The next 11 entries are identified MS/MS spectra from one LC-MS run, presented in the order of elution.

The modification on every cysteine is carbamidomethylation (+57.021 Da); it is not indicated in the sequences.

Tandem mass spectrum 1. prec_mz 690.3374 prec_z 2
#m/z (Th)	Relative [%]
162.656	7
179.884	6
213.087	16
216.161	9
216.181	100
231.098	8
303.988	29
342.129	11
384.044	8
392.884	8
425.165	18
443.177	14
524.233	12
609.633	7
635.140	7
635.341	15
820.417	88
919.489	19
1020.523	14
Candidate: ETETVGQSNSSLK [90%]
Peak assignments:
  213.087 b2-H2O
  231.098 b2
  342.129 b3-H2O
  443.177 b4-H2O
  635.341 y6
  820.417 y8
  919.489 y9
  1020.523 y10

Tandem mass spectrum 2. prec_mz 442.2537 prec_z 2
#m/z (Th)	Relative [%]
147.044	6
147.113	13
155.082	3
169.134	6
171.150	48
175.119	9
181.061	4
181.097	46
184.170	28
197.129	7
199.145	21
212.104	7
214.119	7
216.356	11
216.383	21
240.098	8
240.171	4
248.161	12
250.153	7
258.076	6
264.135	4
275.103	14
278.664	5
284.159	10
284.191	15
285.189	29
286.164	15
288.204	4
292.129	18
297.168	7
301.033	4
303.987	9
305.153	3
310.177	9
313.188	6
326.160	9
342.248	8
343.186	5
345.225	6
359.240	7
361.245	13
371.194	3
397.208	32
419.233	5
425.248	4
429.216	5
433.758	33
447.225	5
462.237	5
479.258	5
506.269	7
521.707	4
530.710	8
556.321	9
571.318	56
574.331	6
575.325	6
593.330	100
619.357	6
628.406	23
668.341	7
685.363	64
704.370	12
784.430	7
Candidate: VVNPEAVR [95%]
Peak assignments:
  171.150 a2
  175.119 y1
  199.145 b2
  285.189 a3
  286.164 y5^2+
  313.188 b3
  343.186 y6^2+
  345.225 y3
  397.208 int. PEAV
  571.318 y5
  668.341 y6-NH3
  685.363 y6
  784.430 y7

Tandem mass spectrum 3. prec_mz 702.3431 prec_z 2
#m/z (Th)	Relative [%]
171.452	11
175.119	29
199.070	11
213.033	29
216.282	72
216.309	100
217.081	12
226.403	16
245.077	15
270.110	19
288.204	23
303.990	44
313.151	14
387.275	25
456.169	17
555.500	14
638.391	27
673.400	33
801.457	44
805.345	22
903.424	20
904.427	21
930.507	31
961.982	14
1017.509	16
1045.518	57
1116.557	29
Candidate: ESAADEQNTAVLR [99%]
Peak assignments:
  175.119 y1
  199.070 b2-H2O
  217.081 b2
  245.077 int. DE
  270.110 b3-H2O
  288.204 y2
  387.275 y3
  456.169 b5-H2O
  673.400 y6
  801.457 y7
  930.507 y8
  1045.518 y9
  1116.557 y10

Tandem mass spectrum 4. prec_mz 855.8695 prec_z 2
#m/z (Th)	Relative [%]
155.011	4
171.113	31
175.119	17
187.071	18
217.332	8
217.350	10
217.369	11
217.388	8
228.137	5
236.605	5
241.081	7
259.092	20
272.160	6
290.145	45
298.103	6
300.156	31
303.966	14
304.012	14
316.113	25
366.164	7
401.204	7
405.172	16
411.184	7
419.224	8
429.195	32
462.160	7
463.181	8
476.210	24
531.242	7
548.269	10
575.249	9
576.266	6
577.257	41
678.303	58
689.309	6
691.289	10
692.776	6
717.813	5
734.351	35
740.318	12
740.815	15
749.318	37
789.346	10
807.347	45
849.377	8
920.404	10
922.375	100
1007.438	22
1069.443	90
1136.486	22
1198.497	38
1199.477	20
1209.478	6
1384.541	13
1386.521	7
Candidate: MSENLESADPSMTGNK [90%]
Peak assignments:
  419.224 y4
  462.160 b4
  575.249 b5
  734.351 y7
  849.377 y8
  920.404 y9
  1007.438 y10
  1136.486 y11

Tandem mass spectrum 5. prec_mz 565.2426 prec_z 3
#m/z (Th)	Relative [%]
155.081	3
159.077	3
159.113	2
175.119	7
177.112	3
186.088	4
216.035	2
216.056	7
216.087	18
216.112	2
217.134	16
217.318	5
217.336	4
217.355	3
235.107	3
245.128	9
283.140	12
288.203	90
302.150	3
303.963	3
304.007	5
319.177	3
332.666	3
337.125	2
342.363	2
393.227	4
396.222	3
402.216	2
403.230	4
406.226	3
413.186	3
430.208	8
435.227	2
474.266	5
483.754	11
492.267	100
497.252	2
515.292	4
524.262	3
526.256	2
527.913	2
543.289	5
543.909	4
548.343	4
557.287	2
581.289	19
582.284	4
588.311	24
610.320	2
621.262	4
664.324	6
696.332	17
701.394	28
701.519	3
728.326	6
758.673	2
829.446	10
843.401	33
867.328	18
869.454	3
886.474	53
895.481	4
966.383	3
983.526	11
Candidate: YGREDMDVM(+15.99)GMAFR [90%]
Peak assignments:
  175.119 y1
  393.227 y3
  524.262 y4
  543.909 p-CH4SO^3+
  581.289 y5
  621.262 b5
  664.324 y6-CH4SO
  728.326 y6
  867.328 b7
  966.383 b8
Probably mixed in: FPGQLNADLR [z=2] - b2 245.128, y2 288.203, b3 302.150, y3 403.230, b4 430.208, y4 474.266, b5 543.289, y5 588.311, y6 701.394, y7 829.446, b8 843.401, y8 886.474, y9 983.526

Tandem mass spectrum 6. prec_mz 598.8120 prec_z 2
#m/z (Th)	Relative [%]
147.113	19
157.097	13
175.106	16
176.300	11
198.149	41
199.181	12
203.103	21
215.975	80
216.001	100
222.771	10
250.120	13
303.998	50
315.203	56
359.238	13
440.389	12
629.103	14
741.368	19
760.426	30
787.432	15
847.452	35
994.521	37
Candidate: TTFSGLQDLSK [90%]
Peak assignments:
  147.113 y1
  175.106 a2
  203.103 b2
  760.426 y7
  847.452 y8
  994.521 y9

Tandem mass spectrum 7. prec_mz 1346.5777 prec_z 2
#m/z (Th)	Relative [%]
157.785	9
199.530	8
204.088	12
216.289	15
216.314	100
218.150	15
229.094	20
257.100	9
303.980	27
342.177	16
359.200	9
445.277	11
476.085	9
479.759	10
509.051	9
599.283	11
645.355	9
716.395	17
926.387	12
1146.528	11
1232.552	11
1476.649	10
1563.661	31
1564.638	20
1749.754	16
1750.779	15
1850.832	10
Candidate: NNLQEENTWSDEEEEEAAEQVAK [99%]
Peak assignments:
  218.150 y2
  229.094 b2
  342.177 b3
  445.277 y4
  599.283 b5
  645.355 y6
  716.395 y7
  926.387 b8-NH3
  1232.552 y11
  1476.649 y13
  1563.661 y14
  1749.754 y15

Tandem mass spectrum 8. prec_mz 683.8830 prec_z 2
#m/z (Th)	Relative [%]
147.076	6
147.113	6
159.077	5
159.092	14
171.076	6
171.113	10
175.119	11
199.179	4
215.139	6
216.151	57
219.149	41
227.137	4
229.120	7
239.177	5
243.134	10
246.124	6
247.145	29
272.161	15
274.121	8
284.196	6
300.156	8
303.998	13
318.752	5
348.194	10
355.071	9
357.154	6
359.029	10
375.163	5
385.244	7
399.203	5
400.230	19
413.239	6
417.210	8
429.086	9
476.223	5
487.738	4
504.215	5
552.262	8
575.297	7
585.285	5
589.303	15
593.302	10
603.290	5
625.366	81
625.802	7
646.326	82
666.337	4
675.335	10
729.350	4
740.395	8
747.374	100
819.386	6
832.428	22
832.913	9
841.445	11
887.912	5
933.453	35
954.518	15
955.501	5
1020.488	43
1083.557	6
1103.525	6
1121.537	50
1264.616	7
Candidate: LGLELTDPPNGLK [99%]
Peak assignments:
  147.113 y1
  171.113 b2
  284.196 b3
  385.244 a4
  413.239 b4
  625.366 y6
  740.395 y7
  841.445 y8
  954.518 y9
  1083.557 y10
Probably mixed in: VFTSWTGGGAAASR [z=2] - y1 175.119, b2 247.145, b3 348.194, y7 589.303, y8 646.326, y9 747.374, y10 933.453, y11 1020.488, y12 1121.537

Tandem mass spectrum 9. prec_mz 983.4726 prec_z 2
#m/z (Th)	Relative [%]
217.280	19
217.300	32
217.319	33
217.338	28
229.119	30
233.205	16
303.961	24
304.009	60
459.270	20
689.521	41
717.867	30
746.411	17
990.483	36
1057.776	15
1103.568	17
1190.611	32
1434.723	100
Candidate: VEESSPFSLDETSVNGIR [90%]
Peak assignments:
  229.119 b2
  459.270 y4
  717.867 y13^2+
  746.411 y7
  990.483 y9
  1103.568 y10
  1190.611 y11
  1434.723 y13

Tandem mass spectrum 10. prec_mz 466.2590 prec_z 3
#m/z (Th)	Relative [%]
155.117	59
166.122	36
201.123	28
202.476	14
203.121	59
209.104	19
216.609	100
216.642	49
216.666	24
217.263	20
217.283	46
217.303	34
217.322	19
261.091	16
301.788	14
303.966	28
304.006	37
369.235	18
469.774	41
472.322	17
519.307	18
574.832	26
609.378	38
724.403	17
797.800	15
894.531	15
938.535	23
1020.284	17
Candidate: VMEVTLDHLLAR [90%]
Peak assignments:
  203.121 a2
  469.774 y8^2+
  472.322 y4
  519.307 y9^2+
  609.378 y5
  724.403 y6
  938.535 y8

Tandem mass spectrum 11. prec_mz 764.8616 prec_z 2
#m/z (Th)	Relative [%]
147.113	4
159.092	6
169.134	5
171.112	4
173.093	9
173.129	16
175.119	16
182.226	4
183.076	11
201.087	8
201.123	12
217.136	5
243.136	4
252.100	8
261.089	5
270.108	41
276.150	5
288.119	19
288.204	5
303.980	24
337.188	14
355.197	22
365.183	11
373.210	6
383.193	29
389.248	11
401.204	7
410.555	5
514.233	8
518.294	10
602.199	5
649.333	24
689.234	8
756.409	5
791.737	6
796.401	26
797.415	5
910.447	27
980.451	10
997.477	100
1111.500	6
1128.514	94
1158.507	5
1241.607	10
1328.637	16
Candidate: EASIMSNFMETLR [99%]
Peak assignments:
  173.093 a2
  173.129 int. SI-CO
  175.119 y1
  183.076 b2-H2O
  201.087 b2
  201.123 int. SI
  261.089 int. ME
  270.108 b3-H2O
  288.119 b3
  288.204 y2
  373.210 a4
  383.193 b4-H2O
  389.248 y3
  401.204 b4
  514.233 b5-H2O
  518.294 y4
  649.333 y5
  796.401 y6
  910.447 y7
  980.451 y8-NH3
  997.477 y8
  1111.500 y9-NH3
  1128.514 y9
  1241.607 y10
  1328.637 y11

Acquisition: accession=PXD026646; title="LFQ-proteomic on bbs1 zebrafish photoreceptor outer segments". The sample derives from Danio rerio. Protease: trypsin. Recorded with HCD fragmentation (instrument: Q Exactive HF).